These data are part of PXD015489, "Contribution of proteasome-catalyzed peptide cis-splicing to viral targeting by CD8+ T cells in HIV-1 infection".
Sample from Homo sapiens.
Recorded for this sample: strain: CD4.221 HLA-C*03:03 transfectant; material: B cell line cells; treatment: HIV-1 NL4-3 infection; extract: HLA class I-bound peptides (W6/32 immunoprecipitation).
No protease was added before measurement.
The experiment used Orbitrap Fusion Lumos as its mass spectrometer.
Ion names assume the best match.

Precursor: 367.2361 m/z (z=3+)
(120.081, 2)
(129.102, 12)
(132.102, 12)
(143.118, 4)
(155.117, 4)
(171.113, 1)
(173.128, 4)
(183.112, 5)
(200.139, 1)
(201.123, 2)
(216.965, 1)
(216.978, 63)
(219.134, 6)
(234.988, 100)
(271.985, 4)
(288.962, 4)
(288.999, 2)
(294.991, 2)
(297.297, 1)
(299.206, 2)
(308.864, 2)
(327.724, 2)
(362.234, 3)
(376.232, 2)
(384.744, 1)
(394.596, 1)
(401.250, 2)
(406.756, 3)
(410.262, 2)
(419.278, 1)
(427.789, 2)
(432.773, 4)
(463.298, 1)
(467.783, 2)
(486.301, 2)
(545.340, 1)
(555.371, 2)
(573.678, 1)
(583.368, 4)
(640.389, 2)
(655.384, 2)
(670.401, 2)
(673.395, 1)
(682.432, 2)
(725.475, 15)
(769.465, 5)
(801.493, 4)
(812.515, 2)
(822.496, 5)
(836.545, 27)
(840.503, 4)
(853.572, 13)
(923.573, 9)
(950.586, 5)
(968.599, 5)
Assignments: y1 at 132.102, b2-17 at 183.112, b2 at 200.139, y2-18 at 201.123, y2 at 219.134, b3 at 299.206, b7-17(2+) at 376.232, b7(2+) at 384.744, y7(2+) at 401.250, b8-17(2+) at 432.773, y9(2+) at 486.301, y5 at 545.340, y6-18 at 655.384, y6 at 673.395, y7 at 801.493, b9-18 at 950.586, b9 at 968.599
Interpretation: KAVKQRGISL
Estimated confidence: secure, 99%
Modified residues: none
Formula: C48H90N16O13
Theoretical neutral mass: 1098.6873 Da
Mass error: -0.8 ppm
Intensity explained: 15%
From protein: Cerebellar degeneration-related protein 2 (CDR2, Q01850)
Protein's organism: Homo sapiens
Neutral mass: 1098.686 Da
Residues the ladder does not order: R6-G7